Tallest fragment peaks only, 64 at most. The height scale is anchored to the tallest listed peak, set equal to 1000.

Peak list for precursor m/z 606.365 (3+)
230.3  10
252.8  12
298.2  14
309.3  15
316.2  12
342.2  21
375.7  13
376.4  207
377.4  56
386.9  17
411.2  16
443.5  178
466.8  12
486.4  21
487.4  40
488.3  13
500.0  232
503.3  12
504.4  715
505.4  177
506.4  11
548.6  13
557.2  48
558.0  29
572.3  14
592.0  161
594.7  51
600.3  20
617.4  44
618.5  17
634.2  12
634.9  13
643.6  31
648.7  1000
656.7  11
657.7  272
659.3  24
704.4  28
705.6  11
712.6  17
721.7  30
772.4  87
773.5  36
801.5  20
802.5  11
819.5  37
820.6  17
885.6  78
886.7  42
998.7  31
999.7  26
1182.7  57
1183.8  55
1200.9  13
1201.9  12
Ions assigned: y_1 (376.4); y_1 isotope (377.4); b_6++ (443.5); y_2-H2O (486.4); y_2-NH3 (487.4); y_2-NH3 isotope (488.3); b_7++ (500.0); y_2 (504.4); y_2 isotope (505.4); b_8++ (557.2); b_9-H2O++ (592.0); y_3 (617.4); y_3 isotope (618.5); b_10-H2O++ (648.7); b_10++ (657.7); b_4 (659.3); y_4 (704.4); y_4 isotope (705.6); b_11++ (721.7); b_5 (772.4); b_5 isotope (773.5); y_5 (819.5); y_5 isotope (820.6); b_6 (885.6); b_6 isotope (886.7); b_7 (998.7); b_9-H2O (1182.7)
Putative IDs: {"[+229.1629]-NDLSILLDSIQK[+229.1629]": 0.99}
Molecular formula: C75[13C]8H143N17[15N]2O25
Calculated monoisotopic mass: 1816.0712 Da
Intensity explained: 88%
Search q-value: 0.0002
From protein: Proteasome activator protein (PAPYR_2573, A0ABQ8UU96)
Position in protein: 209-220
Organism: Paratrimastix pyriformis
Neutral mass: 1816.073 Da
Stretches of unproven order: N1-S4

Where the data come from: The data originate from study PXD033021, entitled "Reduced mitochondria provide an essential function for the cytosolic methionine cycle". Species sampled: Paratrimastix pyriformis. Differential centrifugation fractions (9 pellets plus cytosol); SP3 trypsin digestion; TMT10plex labelling; pooled and high-pH reversed-phase fractionated into 8 fractions; nanoLC on 50 cm EASY-Spray column, Orbitrap Fusion SPS-MS3. Peptides were generated by digestion with trypsin. MS instrument: Orbitrap Fusion | fragmentation: CID. The fragment scans are low resolution (about ±0.5 m/z).